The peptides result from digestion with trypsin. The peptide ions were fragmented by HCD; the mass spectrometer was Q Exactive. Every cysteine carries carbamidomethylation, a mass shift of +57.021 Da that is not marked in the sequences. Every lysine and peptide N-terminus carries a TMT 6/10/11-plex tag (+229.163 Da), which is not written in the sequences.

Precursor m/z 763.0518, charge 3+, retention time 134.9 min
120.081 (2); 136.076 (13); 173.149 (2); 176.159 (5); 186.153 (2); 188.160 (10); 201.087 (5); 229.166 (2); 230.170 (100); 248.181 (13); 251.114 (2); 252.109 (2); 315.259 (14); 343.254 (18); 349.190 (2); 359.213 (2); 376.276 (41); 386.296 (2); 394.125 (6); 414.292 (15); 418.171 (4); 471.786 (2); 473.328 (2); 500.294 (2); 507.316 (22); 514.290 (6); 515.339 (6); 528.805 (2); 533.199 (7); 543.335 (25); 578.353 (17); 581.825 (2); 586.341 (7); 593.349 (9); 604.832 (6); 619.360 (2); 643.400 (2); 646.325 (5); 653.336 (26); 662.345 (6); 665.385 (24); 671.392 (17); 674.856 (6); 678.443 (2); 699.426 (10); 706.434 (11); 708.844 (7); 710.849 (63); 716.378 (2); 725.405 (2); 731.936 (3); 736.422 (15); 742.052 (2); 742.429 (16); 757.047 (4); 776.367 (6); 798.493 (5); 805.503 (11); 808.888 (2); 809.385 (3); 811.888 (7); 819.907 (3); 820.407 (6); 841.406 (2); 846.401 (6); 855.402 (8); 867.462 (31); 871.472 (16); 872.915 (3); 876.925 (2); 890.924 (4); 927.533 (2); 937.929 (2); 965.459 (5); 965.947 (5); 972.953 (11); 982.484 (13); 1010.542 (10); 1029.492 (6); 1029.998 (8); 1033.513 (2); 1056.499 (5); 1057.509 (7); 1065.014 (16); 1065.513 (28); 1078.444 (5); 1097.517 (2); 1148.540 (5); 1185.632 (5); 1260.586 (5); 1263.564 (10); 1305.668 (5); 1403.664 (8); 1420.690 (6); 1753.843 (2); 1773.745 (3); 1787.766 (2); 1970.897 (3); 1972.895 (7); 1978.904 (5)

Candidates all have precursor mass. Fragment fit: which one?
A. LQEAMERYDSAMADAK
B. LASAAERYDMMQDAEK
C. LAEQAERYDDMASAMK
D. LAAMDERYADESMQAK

Candidate C: LAEQAERYDDMASAMK. Matched b and y ion counts: 5 for A, 5 for B, 28 for C and 4 for D.

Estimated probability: 99%
Peak identities: 376.28 = y1 +K, 507.32 = y2 +M, 578.35 = y3 +A, 665.39 = y4 +S, 736.42 = y5 +A, 867.46 = y6 +M, 982.48 = y7 +D, 1097.52 = y8 +D, 1260.59 = y9 +Y, 708.84 = y10^2 +R, 808.89 = y12^2 +AE, 872.92 = y13^2 +Q, 972.95 = y15^2 +AE, 343.25 = b1 +L, 414.29 = b2 +A, 543.34 = b3 +E, 671.39 = b4 +Q, 742.43 = b5 +A, 871.47 = b6 +E, 514.29 = b7^2 +R, 1305.67 = b9 +YD, 653.34 = b9^2, 1420.69 = b10 +D, 710.85 = b10^2, 776.37 = b11^2 +M, 811.89 = b12^2 +A, 855.40 = b13^2 +S, 890.92 = b14^2 +A, 965.46 = y7-NH3, 725.41 = b5-NH3, 1010.54 = b7-NH3, 1403.66 = b10-NH3, 846.40 = b13-H2O^2, 315.26 = a1, 386.30 = a2, 515.34 = a3, 643.40 = a4, 757.05 = parent-H2O^3, 201.09 = int AE, 394.13 = int YDD, 136.08 = imm. Y, 230.17 = whole tag, 809.39 = y12^2 M+1
Looks chimeric with: VTYLVHNFEEGGGVAM(ox)GM(ox)YNQDK [z=4] - 593.35 = b3, 619.36 = y3, 706.43 = b4, 805.50 = b5